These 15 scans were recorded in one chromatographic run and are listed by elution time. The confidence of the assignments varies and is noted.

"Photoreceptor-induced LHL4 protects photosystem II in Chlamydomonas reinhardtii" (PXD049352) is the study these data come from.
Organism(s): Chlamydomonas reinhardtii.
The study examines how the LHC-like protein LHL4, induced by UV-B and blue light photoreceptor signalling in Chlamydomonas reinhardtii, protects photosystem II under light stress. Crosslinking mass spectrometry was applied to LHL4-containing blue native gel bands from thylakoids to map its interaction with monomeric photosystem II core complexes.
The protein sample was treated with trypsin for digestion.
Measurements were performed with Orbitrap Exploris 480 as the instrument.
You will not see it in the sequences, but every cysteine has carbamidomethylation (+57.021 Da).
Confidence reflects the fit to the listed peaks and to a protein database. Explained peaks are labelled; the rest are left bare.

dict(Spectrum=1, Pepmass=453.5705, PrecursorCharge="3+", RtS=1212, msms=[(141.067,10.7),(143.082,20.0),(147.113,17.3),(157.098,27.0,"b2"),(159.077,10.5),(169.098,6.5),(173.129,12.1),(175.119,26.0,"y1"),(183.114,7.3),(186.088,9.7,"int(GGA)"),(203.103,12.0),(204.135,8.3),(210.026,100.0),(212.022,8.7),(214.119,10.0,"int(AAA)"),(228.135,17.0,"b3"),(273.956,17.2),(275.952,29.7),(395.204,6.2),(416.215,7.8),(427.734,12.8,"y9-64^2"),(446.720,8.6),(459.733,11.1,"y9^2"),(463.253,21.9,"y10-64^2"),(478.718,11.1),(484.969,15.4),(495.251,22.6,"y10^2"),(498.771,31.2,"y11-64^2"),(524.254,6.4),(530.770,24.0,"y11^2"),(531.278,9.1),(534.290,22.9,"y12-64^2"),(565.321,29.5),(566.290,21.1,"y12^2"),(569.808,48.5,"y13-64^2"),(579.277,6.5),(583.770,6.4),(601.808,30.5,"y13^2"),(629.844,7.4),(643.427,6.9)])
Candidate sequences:
1. GVAAAAAM(ox)SGGARPR | 90%
Elemental formula: C54H95N21O18S; Calculated monoisotopic mass: 1357.6885 Da; Intensity explained: 47%; Order taken from the database: G1-V2, A7-P14

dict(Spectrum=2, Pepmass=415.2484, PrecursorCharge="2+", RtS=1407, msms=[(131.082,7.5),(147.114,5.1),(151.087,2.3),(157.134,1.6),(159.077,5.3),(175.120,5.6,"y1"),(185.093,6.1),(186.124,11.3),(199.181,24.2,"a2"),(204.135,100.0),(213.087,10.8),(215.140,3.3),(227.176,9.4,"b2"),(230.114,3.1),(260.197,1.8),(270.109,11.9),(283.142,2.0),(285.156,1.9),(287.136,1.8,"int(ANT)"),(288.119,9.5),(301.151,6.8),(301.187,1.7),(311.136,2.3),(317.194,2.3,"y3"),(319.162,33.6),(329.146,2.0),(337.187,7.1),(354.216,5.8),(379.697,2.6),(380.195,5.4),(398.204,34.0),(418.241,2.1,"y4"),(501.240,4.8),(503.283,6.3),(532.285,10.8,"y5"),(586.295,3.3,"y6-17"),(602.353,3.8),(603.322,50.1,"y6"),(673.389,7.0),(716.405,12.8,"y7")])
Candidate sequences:
1. LLANTAAR | 99%
Elemental formula: C35H64N12O11; Calculated monoisotopic mass: 828.4818 Da; Intensity explained: 29%; Order taken from the database: none

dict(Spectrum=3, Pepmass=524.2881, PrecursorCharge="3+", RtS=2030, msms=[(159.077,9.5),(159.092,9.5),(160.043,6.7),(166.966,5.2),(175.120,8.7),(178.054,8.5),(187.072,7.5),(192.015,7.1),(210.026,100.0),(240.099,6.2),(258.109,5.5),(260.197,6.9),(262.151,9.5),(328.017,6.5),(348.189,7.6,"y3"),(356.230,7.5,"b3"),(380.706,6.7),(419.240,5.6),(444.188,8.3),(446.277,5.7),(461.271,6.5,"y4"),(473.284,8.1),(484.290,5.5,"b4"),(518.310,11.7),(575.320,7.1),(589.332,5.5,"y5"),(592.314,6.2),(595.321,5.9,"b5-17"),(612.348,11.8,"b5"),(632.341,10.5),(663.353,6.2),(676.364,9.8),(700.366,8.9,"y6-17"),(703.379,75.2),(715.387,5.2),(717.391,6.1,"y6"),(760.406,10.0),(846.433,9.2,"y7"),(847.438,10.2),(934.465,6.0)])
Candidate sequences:
1. KQVQQLEQQLNSK | 99%
Elemental formula: C66H115N21O23; Calculated monoisotopic mass: 1569.8475 Da; Intensity explained: 16%; Order taken from the database: K1-V3, N11-K13

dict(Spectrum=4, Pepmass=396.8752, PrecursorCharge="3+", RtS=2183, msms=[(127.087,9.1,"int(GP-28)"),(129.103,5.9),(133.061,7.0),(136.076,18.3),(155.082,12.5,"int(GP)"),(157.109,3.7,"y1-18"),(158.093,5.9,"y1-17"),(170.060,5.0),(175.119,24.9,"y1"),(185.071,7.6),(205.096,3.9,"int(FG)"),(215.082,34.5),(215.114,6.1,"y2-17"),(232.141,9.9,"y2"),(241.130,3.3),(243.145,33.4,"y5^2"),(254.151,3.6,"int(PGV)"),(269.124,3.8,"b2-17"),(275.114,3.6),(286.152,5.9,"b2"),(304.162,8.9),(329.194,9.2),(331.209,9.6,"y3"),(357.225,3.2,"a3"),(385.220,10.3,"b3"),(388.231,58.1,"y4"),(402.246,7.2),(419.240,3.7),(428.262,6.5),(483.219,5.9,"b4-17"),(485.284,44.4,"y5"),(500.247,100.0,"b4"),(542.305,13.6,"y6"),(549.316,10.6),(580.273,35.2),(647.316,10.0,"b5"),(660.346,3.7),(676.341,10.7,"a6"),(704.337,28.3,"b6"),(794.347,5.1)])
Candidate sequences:
1. REVDFGPGVGR | 99%
Elemental formula: C51H81N17O16; Calculated monoisotopic mass: 1187.6047 Da; Intensity explained: 70%; Order taken from the database: R1-E2

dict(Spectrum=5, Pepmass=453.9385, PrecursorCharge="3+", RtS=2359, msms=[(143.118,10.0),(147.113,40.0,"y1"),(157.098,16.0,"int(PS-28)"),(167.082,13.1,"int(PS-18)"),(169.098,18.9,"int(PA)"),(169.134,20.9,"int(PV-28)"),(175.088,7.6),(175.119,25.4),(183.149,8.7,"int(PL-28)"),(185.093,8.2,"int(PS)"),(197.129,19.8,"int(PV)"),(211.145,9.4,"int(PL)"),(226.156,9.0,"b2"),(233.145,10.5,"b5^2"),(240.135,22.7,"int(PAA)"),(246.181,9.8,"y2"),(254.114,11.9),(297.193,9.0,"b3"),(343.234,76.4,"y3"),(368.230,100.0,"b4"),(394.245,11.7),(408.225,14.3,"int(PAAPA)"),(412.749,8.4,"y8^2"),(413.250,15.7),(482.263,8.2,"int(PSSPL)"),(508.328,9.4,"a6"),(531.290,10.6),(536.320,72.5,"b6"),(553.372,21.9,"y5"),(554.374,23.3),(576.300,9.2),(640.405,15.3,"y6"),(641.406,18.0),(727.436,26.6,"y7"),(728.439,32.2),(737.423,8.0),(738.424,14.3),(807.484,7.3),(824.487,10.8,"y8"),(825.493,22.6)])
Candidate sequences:
1. KPAAPAPSSPLPVK | 99%
Elemental formula: C63H106N16O17; Calculated monoisotopic mass: 1358.7922 Da; Intensity explained: 72%; Order taken from the database: K1-P2, P10-L11

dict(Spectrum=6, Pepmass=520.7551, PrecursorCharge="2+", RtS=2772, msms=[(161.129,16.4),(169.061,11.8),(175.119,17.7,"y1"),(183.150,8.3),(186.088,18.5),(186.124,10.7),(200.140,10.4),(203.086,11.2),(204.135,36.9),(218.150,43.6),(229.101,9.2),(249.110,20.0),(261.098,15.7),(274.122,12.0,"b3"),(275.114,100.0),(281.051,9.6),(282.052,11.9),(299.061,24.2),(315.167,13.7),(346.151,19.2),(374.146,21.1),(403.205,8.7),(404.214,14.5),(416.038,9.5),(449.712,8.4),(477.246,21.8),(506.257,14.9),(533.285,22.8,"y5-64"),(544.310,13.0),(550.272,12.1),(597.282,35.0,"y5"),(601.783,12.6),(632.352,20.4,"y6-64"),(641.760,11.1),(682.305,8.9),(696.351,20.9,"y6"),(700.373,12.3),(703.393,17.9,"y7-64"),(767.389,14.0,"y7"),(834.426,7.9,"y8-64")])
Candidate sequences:
1. AAMAVGFAM(ox)R | 90%
Elemental formula: C44H73N13O12S2; Calculated monoisotopic mass: 1039.4943 Da; Intensity explained: 23%; Order taken from the database: A1-M3, G6-M9

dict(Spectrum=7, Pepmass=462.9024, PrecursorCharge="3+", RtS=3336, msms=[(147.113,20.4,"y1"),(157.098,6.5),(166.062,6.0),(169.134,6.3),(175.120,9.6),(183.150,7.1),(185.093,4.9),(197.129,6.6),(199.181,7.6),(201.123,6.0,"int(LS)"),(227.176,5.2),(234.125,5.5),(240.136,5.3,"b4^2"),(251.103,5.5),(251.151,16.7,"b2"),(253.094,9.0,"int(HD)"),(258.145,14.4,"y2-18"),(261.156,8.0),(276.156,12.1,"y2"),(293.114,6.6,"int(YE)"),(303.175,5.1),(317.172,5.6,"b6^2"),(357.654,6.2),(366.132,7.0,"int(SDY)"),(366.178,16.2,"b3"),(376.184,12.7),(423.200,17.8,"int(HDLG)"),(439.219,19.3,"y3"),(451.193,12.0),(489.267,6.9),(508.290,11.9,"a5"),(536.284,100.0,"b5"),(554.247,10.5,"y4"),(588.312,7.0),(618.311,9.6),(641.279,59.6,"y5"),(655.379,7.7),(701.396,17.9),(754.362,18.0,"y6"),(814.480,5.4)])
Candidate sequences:
1. IHDLGPLSDYEK | 99%
Elemental formula: C62H95N15O21; Calculated monoisotopic mass: 1385.6827 Da; Intensity explained: 68%; Order taken from the database: I1-H2

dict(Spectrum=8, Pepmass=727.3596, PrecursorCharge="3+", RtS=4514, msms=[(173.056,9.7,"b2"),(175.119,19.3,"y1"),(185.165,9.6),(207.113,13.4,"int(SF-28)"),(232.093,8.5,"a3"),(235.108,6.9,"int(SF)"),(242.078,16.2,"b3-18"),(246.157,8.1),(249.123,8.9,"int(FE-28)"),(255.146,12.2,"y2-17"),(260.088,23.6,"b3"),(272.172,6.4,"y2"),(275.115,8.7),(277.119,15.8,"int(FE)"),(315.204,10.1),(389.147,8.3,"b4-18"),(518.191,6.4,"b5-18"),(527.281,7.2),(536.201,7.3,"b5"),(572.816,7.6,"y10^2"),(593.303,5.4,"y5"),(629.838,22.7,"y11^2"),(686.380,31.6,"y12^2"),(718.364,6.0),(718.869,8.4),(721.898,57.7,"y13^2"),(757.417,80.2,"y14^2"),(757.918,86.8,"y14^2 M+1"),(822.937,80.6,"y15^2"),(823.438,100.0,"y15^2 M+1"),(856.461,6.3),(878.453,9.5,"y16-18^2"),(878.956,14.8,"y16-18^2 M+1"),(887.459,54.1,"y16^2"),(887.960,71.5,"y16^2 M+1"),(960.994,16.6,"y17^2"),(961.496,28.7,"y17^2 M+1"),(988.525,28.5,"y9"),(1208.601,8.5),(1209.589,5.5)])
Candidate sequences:
1. DGSFEMAALNRPQGLAYSPR | 99%
Elemental formula: C94H146N28O30S; Calculated monoisotopic mass: 2179.0480 Da; Intensity explained: 92%; Order taken from the database: D1-G2, P12-L15, A16-S18

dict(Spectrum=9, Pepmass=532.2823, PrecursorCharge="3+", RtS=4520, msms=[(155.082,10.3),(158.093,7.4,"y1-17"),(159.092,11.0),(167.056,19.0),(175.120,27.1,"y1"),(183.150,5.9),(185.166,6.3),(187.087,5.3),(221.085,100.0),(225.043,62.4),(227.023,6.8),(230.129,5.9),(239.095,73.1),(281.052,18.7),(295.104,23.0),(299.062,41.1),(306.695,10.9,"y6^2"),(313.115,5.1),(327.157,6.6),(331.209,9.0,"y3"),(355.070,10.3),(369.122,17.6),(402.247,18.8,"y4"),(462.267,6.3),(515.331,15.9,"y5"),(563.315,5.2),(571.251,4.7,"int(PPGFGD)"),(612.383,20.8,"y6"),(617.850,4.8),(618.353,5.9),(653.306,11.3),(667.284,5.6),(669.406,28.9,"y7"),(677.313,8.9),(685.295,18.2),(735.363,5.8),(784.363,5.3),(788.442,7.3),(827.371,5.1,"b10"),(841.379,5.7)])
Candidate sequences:
1. AAPPGFGDGGVGPLAGVR | 90%
Elemental formula: C71H111N21O21; Calculated monoisotopic mass: 1593.8263 Da; Intensity explained: 22%; Order taken from the database: A1-G10, G16-V17

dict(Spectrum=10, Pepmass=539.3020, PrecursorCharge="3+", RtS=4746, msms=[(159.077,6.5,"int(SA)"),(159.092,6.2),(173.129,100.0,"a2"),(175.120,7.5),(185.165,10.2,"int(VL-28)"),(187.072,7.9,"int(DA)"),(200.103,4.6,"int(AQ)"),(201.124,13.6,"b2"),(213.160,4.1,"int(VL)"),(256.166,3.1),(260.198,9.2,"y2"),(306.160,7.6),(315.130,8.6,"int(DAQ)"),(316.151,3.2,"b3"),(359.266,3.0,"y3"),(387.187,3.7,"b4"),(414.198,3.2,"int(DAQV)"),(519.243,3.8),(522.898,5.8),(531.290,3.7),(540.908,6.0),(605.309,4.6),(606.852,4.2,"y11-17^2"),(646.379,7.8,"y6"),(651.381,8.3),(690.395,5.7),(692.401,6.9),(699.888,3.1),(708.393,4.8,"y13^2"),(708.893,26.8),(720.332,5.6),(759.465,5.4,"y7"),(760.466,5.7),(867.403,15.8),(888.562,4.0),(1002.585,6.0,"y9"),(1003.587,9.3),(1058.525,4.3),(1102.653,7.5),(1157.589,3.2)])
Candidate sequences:
1. SLDAQVDKISAEVLK | 99%
Elemental formula: C70H122N18O25; Calculated monoisotopic mass: 1614.8829 Da; Intensity explained: 57%; Order taken from the database: S1-L2, Q5-V6, D7-K8, S10-E12, L14-K15

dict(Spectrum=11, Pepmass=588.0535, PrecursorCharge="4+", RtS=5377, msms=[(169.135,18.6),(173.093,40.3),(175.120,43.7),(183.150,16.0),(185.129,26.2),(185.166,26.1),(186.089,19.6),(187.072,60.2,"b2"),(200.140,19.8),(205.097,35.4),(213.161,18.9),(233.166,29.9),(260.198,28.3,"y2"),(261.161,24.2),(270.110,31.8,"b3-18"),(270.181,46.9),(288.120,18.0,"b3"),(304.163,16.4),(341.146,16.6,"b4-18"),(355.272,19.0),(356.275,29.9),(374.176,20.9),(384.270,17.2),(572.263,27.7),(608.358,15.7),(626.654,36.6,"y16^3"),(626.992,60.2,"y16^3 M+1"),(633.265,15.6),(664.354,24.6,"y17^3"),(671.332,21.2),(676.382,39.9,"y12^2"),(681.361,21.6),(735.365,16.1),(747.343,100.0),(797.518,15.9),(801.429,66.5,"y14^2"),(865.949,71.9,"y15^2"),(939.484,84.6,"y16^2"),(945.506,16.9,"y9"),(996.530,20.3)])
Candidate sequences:
1. DATALFESYHLRPEVAASMLK | 90%
Elemental formula: C105H165N27O32S; Calculated monoisotopic mass: 2348.1835 Da; Intensity explained: 43%; Order taken from the database: D1-A2, S8-Y9, H10-R12, P13-M19, L20-K21

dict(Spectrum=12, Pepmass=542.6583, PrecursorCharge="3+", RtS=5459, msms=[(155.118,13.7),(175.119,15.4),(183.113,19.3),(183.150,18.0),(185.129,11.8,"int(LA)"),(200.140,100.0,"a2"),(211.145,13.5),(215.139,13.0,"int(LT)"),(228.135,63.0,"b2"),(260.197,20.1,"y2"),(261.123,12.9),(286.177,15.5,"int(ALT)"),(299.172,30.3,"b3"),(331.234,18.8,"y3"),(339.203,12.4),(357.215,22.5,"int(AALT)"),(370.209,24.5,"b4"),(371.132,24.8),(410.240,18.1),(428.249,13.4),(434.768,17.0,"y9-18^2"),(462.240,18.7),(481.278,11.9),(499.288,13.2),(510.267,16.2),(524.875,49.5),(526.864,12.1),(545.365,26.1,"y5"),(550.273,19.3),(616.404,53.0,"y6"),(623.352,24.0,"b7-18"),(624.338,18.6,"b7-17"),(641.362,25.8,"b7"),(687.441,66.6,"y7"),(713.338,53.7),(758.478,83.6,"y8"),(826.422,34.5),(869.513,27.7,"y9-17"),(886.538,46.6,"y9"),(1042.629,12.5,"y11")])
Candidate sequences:
1. NLAALTGVQAAATLAIK | 99%
Elemental formula: C72H128N20O22; Calculated monoisotopic mass: 1624.9512 Da; Intensity explained: 65%; Order taken from the database: N1-L2, L5-T6, T13-L14, I16-K17

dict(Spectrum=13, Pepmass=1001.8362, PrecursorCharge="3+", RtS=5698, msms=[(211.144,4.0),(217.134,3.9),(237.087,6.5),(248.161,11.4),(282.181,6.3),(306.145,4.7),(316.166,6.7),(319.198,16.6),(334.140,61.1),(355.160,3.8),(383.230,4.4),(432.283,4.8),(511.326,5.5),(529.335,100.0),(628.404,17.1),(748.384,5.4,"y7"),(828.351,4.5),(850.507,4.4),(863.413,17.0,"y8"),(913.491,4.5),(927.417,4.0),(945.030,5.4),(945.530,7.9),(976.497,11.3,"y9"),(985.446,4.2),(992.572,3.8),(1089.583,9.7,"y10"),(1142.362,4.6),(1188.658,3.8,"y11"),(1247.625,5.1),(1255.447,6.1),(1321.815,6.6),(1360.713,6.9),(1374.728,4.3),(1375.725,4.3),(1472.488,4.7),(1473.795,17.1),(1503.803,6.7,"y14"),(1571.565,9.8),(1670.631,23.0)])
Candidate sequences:
1. SLSPADAAAAAASNSSQPFAVLLDGNTEISK | 60%
2. anything else | 40%

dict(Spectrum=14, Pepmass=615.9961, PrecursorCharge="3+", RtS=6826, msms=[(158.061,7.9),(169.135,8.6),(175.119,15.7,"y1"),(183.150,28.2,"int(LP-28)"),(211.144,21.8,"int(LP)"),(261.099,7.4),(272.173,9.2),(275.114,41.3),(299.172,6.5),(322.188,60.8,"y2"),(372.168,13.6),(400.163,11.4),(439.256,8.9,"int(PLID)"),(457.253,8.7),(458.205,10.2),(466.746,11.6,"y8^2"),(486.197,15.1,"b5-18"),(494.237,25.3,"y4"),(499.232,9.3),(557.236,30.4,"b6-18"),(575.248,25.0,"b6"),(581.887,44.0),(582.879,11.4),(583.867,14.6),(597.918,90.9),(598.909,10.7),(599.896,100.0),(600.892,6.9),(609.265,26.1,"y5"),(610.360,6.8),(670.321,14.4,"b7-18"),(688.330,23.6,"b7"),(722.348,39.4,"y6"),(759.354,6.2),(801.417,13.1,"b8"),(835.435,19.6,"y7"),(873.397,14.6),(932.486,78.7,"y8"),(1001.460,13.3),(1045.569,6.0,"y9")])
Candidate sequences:
1. EGGPYAILLPLIDGDFR | 99%
Elemental formula: C86H132N20O25; Calculated monoisotopic mass: 1844.9672 Da; Intensity explained: 51%; Order taken from the database: E1-A6, G14-D15

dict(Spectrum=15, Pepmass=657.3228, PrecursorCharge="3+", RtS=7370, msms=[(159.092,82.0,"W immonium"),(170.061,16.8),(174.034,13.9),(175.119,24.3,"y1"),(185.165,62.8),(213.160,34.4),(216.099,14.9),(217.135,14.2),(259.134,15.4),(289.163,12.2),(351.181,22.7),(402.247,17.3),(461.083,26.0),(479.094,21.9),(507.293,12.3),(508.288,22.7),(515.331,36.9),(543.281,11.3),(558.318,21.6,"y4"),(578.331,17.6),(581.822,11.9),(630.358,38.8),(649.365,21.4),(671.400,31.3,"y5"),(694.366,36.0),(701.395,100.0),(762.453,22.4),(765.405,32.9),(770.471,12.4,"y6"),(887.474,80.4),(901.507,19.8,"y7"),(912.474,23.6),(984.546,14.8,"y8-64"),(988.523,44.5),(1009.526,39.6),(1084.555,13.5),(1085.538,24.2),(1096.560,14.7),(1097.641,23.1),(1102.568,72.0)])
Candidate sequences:
1. WSASM(ox)MVLM(ox)MVLHVFR | 35%
2. WSASMM(ox)VLM(ox)MVLHVFR | 35%
3. WSASM(ox)M(ox)VLMMVLHVFR | 15%
4. anything else | 15%
Positional isomers that this scan does not fully resolve.
Probably mixed in: VLNTWADIINR (2+), giving b2 213.16, y2 289.16, y3 402.25, y4 515.33, y5 630.36, y6 701.40, y7 887.47, y8 988.52, y9 1102.57